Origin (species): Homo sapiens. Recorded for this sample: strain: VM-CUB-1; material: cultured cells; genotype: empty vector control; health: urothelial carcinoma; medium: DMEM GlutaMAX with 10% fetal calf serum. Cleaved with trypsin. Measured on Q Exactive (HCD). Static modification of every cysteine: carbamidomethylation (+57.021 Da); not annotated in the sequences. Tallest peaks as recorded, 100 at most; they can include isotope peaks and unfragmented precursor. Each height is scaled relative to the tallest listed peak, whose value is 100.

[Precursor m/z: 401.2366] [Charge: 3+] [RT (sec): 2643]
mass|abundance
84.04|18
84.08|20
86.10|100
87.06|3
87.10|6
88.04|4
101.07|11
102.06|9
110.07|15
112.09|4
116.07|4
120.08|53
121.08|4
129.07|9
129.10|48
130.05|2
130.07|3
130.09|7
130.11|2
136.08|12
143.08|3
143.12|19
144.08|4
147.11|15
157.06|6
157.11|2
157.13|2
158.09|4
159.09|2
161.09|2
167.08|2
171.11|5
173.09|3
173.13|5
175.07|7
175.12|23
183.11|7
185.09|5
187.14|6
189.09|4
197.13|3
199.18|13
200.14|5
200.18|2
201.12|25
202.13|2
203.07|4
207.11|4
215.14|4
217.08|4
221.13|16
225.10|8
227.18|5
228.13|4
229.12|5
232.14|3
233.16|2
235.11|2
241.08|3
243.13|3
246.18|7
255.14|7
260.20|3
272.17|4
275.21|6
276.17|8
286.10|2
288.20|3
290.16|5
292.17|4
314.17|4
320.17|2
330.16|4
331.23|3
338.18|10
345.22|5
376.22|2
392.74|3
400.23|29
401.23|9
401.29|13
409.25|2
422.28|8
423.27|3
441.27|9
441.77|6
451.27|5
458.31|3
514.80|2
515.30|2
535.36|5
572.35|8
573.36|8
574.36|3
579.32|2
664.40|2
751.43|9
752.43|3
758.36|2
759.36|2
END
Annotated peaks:
84.04  Imm-Q-NH3
84.08  Imm-K-NH3
86.10  Imm-L/I
87.10  Imm-L/I M+1
101.07  Imm-Q
110.07  Imm-H
136.08  Imm-Y
225.10  b2
246.18  y2
320.17  b3-H2O
338.18  b3
376.22  y6²⁺
401.23  parent³⁺
409.25  y3
423.27  a4
451.27  b4
579.32  b5
751.43  y6
Candidate: HSLLQTLYKV
ID confidence: 98%
Mods: none | Formula: C56H92N14O15 | Bonds covered: 6 of 9 | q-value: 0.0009 | Source protein: Ran GTPase-activating protein 1 (RANGAP1, P46060) | Residues: 578-587 | Taxon: Homo sapiens | Neutral mass: 1200.688 Da | Residues whose order the peaks leave open: H1-S2, T6-L7, K9-V10